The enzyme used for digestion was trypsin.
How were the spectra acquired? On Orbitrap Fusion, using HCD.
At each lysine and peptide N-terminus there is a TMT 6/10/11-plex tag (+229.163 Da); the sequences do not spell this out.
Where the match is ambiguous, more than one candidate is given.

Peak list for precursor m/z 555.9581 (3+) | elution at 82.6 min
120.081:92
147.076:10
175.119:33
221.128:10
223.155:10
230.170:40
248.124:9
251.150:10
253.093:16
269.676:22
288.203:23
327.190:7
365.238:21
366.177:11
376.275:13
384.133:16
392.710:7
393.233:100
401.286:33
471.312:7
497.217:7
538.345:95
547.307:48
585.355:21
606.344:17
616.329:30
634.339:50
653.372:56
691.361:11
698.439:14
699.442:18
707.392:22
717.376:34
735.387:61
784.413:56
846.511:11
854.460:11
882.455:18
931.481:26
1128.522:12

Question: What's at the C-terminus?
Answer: Residue: arginine (R).

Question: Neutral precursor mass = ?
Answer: Subtract 1.00728 from the m/z and multiply the result by 3: 1664.852 Da.

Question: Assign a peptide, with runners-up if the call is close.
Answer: YPGSTFMDHILR
Confidence: firm, 99%

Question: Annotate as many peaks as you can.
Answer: 120.081: immonium F; 175.119: y1+; 223.155: internal-HI-CO; 230.170: intact tag; 251.150: internal-HI; 253.093: internal-DH; 269.676: y4++; 288.203: y2+; 327.190: y5++; 365.238: a1+; 366.177: internal-DHI; 384.133: internal-MDH; 392.710: y6++; 393.233: b1+; 401.286: y3+; 497.217: internal-MDHI; 538.345: y4+; 547.307: b3+; 606.344: a4+; 616.329: b4-H2O+; 634.339: b4+; 653.372: y5+; 707.392: a5+; 717.376: b5-H2O+; 735.387: b5+; 784.413: y6+; 854.460: a6+; 882.455: b6+; 931.481: y7+; 1128.522: b8+

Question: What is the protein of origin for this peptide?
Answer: ATP-citrate synthase (Q6AWP8), residues 704 to 715; it is shared, with other genes numbering 1.

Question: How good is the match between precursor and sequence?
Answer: m/z (calc) = 555.9589; error = -1.4 ppm.

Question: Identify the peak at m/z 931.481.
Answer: The annotation at m/z 931.481 is y7+, which stands for the last 7 residues (FMDHILR), charge 1+.

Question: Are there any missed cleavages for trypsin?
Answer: No, none.